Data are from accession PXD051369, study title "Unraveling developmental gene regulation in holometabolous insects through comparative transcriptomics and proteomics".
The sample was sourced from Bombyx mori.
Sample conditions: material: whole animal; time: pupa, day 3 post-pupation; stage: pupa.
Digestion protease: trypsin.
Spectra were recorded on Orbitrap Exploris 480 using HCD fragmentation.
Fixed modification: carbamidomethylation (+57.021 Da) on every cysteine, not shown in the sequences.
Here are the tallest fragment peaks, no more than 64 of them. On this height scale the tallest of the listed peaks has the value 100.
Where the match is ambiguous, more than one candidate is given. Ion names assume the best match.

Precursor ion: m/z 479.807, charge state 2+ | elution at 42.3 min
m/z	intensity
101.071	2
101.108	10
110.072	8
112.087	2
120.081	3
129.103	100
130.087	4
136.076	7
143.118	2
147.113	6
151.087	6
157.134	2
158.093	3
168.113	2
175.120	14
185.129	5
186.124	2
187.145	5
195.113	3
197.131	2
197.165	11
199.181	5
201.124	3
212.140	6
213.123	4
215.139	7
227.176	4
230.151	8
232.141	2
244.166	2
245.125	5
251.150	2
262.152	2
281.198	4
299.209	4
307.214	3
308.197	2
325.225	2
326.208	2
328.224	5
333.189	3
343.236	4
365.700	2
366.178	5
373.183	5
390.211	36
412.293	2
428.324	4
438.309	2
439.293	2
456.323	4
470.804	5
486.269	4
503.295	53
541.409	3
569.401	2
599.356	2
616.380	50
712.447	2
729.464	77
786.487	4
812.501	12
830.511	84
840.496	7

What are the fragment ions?
175.12 = y(1), 262.15 = y(2), 333.19 = y(3), 390.21 = y(4), 503.30 = y(5), 616.38 = y(6), 729.46 = y(7), 830.51 = y(8), 230.15 = b(2), 343.24 = b(3), 456.32 = b(4), 569.40 = b(5), 158.09 = y(1)-NH3, 245.13 = y(2)-NH3, 373.18 = y(4)-NH3, 486.27 = y(5)-NH3, 599.36 = y(6)-NH3, 812.50 = y(8)-H2O, 212.14 = b(2)-H2O, 213.12 = b(2)-NH3, 325.23 = b(3)-H2O, 326.21 = b(3)-NH3, 438.31 = b(4)-H2O, 439.29 = b(4)-NH3, 101.11 = a(1), 428.32 = a(4), 541.41 = a(5), 470.80 = prec-H2O^2, 187.15 = internal-TL-CO, 199.18 = internal-LL-CO, 215.14 = internal-TL, 227.18 = internal-LL, 328.22 = internal-TLL, 112.09 = imm. R-NH3

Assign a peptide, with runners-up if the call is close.
KTLLIGASR, 99%

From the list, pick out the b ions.
b2, b3, b4 and b5.

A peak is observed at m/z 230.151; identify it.
m/z 230.151 is identified as b(2), representing the first 2 residues (KT), charge 1+.

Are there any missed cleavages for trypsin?
missed=1; after K1.